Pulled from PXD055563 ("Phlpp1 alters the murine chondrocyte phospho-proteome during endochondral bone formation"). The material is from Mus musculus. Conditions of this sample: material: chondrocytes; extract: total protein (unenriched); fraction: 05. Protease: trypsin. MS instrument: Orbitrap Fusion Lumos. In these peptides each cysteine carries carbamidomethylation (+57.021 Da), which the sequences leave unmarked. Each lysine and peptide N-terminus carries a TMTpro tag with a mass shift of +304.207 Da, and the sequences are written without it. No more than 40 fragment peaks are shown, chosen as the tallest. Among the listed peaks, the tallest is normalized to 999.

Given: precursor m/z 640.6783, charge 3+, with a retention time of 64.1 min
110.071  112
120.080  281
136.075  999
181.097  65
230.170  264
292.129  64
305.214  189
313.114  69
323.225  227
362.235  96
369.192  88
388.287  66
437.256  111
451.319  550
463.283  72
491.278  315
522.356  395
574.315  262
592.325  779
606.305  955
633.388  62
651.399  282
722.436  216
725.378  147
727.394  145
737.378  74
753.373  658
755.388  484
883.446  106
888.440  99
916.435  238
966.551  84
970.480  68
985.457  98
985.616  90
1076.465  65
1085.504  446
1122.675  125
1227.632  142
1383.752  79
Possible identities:
- GETYQSDLAEAK (secure)
Modifications: only the fixed ones | Chemical formula: C71[13C]14H136N16[15N]4O29 | Monoisotopic mass: 1919.0133 Da | Error: -0.1 ppm | Intensity explained: 58% | From protein: Ras GTPase-activating-like protein IQGAP1 (Iqgap1, Q9JKF1) | Protein's organism: Mus musculus | Termini: one end was not made by the enzyme | Stretches of unproven order: none
Peak labels:
ion	m/z
y1	451.319
y2	522.356
y3	651.399
y4	722.436
b1	362.235
b2	491.278
b3	592.325
b4	755.388
b5	883.446
b6	970.480
b7	1085.504
y3-H2O	633.388
b3-H2O	574.315
b4-H2O	737.378
a2	463.283
a4	727.394
internal YQ	292.129
imm(Y)	136.075
cleaved tag	305.214